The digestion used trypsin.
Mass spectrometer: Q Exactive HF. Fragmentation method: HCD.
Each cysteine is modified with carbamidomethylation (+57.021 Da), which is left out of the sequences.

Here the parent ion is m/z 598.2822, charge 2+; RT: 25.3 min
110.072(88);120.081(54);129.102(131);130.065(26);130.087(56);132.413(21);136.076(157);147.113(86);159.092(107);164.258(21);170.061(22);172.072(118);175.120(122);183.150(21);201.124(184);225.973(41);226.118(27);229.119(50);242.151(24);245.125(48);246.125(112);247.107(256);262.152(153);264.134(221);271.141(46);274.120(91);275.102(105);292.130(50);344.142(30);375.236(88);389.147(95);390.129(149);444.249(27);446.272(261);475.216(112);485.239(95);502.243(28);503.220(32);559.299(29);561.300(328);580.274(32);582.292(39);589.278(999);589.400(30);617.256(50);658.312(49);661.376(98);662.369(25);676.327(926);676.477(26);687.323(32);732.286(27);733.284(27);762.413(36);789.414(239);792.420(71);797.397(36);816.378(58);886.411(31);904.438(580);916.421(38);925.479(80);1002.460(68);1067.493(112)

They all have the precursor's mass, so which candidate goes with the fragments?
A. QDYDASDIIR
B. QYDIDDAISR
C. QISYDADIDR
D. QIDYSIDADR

Answer: B
Series b and y, matched ions: 3 for A, 10 for B, 3 for C and 4 for D.

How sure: 99%
Labelled peaks: 589.278: prec-H2O 2+, 676.327: y6, 904.438: y8, 561.300: y5, 446.272: y4, 789.414: y7, 264.134: a2, 201.124: internal-IS, 136.076: imm(Y), 262.152: y2, 390.129: b3-NH3, 175.120: y1, 1067.493: y9, 275.102: b2-NH3, 389.147: b3-H2O, 274.120: b2-H2O, 375.236: y3, 229.119: internal-DI, 617.256: b5-H2O, 292.130: b2, 658.312: y6-H2O, 245.125: y2-NH3, 732.286: b6-H2O